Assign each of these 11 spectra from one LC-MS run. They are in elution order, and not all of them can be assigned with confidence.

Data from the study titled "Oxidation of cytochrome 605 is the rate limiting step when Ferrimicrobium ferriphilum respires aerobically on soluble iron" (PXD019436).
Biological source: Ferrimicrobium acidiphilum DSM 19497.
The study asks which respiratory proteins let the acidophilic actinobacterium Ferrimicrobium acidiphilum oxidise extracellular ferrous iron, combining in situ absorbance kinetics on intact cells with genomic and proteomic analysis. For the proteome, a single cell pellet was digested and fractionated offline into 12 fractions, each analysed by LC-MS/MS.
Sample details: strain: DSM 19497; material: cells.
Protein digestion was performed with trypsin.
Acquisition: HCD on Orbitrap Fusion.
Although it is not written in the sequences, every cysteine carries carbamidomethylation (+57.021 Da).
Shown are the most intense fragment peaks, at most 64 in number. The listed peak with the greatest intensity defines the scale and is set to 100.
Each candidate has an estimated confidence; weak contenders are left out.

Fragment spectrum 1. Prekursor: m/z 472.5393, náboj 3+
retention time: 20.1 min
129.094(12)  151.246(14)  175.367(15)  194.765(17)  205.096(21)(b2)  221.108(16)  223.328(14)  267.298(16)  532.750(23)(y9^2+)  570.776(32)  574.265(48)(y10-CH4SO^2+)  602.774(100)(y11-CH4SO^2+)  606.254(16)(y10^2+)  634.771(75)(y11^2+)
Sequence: FGM(ox)DM(ox)GDRDIAR
Estimated probability: 90%
Could also be: -

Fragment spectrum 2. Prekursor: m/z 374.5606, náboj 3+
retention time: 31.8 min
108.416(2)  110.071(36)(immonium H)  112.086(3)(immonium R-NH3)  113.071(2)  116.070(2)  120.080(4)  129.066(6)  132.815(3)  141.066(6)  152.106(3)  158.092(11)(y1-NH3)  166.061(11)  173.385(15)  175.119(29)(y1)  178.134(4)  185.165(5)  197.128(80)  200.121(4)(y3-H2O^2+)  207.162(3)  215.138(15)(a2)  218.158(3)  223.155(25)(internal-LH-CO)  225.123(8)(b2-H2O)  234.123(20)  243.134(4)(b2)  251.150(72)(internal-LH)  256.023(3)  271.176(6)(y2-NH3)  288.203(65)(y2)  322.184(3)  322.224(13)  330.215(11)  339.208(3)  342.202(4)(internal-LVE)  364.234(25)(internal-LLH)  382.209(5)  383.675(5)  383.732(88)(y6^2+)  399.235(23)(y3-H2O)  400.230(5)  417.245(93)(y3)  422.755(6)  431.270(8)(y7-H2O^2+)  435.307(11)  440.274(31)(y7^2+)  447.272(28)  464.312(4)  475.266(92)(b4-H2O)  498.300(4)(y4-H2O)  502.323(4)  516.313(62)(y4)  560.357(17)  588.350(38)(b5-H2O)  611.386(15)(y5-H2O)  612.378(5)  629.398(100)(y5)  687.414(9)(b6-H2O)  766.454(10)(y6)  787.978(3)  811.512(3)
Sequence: ELLHLVELR
Estimated probability: 99%
Could also be: -

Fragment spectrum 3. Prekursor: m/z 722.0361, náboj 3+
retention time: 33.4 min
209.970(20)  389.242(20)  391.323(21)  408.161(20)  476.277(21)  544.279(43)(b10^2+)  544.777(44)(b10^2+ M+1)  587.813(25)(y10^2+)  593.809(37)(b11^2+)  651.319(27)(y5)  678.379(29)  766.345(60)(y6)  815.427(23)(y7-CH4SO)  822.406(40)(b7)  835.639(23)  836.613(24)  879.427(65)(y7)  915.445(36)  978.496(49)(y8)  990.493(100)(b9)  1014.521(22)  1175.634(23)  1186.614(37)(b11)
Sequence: ELIHEEAPAPVVLDEVM(ox)TR
Estimated probability: 90%
Could also be: -

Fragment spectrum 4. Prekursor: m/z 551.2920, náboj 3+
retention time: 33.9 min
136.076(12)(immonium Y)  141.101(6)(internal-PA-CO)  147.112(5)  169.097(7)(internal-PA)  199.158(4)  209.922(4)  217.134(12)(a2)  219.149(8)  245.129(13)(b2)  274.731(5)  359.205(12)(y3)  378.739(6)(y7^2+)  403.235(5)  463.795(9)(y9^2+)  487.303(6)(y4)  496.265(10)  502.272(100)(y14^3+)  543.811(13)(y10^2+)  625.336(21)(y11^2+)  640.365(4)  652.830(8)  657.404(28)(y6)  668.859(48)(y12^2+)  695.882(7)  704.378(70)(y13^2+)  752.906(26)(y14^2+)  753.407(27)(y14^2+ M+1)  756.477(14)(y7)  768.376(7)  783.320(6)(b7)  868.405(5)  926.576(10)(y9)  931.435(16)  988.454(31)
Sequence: FPASYCGLVGLKPSR
Estimated probability: 99%
Could also be: -

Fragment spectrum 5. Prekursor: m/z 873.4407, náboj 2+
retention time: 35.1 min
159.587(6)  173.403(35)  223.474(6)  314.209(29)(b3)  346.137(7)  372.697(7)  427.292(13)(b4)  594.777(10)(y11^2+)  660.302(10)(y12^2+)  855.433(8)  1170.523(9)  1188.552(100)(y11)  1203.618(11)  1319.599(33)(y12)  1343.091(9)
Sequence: SLLIMPDSDISEQAAR
Estimated probability: 60%
Could also be: -

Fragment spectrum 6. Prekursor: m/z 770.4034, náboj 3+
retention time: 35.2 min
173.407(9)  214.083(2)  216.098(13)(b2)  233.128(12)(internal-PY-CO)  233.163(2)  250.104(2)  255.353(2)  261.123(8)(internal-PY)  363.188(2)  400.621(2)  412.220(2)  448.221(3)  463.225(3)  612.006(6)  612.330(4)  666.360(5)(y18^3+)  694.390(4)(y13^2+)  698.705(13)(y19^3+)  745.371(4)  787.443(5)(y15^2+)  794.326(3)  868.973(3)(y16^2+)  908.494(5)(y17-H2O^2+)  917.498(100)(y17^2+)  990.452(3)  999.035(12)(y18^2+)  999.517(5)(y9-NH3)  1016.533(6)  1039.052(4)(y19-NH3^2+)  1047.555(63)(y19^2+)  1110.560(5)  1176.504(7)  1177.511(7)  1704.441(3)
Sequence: TNPYPYSVTAAKNLLTSHGFK
Estimated probability: 90%
Could also be: -

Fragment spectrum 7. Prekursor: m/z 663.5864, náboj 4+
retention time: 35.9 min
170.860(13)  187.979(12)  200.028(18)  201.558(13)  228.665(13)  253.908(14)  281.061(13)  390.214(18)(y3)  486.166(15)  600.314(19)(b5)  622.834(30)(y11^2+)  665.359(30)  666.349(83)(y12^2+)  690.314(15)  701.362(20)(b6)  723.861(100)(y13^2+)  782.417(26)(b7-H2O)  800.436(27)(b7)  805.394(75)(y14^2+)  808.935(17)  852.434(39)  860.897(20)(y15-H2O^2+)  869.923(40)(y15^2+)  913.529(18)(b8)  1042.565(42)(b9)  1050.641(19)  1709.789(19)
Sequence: TYVHVTVLEYDSGGPLRNPYWGK
Estimated probability: 90%
Could also be: -

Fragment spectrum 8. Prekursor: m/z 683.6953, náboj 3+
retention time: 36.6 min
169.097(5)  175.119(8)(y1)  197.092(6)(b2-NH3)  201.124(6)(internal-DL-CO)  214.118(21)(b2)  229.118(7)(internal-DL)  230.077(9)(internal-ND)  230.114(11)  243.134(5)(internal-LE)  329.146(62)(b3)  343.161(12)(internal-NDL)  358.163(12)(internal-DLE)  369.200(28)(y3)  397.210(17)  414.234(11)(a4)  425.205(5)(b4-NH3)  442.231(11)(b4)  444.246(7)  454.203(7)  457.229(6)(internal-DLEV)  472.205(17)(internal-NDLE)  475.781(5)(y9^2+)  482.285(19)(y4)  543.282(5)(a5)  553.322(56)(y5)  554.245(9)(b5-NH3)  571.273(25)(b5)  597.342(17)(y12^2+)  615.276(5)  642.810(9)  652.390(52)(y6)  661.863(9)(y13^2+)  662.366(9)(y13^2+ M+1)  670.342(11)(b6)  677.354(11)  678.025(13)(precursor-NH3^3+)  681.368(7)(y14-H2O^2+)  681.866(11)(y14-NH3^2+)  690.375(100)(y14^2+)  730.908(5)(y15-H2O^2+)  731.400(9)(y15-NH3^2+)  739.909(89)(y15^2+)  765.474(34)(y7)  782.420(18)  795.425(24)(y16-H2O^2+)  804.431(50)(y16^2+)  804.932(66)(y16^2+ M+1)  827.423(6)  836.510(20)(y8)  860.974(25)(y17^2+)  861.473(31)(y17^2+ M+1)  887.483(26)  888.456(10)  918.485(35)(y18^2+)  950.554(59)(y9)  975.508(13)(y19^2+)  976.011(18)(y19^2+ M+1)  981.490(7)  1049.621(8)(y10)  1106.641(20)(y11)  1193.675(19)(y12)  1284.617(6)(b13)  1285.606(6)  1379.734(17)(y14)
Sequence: VNDLEVGESGVNALVALGHR
Estimated probability: 99%
Could also be: -

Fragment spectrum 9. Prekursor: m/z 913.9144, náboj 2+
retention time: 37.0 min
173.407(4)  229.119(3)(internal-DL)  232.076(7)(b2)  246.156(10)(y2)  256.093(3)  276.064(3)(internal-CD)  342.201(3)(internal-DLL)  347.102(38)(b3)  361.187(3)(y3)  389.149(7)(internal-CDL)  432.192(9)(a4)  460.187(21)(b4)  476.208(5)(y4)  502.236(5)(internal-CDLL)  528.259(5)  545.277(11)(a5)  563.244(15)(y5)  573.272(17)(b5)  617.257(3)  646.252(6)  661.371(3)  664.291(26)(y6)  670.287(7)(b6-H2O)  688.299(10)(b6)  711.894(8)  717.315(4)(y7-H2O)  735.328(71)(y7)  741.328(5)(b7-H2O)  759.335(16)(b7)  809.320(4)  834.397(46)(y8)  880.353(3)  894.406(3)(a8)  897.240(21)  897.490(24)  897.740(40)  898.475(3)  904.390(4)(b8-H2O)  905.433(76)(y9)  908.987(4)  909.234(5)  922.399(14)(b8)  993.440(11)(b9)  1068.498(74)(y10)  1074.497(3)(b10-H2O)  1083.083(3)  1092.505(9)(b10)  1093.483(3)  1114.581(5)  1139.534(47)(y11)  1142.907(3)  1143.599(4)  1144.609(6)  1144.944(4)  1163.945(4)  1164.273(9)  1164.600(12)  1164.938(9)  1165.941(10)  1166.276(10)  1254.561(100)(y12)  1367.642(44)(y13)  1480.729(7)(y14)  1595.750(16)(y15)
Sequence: ACDLLDAYAVATSDDAR
Estimated probability: 99%
Could also be: -

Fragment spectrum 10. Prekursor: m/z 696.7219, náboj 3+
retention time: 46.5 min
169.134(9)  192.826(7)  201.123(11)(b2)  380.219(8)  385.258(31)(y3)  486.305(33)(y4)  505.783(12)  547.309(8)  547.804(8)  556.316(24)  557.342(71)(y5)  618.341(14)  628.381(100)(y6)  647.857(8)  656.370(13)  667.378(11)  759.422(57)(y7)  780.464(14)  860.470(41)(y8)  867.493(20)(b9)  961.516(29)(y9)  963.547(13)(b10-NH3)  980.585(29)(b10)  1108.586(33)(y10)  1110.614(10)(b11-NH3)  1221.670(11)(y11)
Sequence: LSPVSLNGVIFTTMAATPLR
Estimated probability: 99%
Could also be: -

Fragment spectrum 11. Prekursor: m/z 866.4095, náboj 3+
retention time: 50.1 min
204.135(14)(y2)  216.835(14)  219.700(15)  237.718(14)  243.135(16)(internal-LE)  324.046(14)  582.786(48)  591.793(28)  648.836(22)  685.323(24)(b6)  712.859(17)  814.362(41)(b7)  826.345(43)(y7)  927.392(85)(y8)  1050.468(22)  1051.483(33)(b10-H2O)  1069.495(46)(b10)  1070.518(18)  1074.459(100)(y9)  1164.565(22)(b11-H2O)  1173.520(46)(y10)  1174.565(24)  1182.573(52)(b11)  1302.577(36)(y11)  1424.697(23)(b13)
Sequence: EPVMEVEPGTILEVFTEDCFAGK
Estimated probability: 60%
Could also be: PEVMEVEPGTILEVFTEDCFAGK, 30%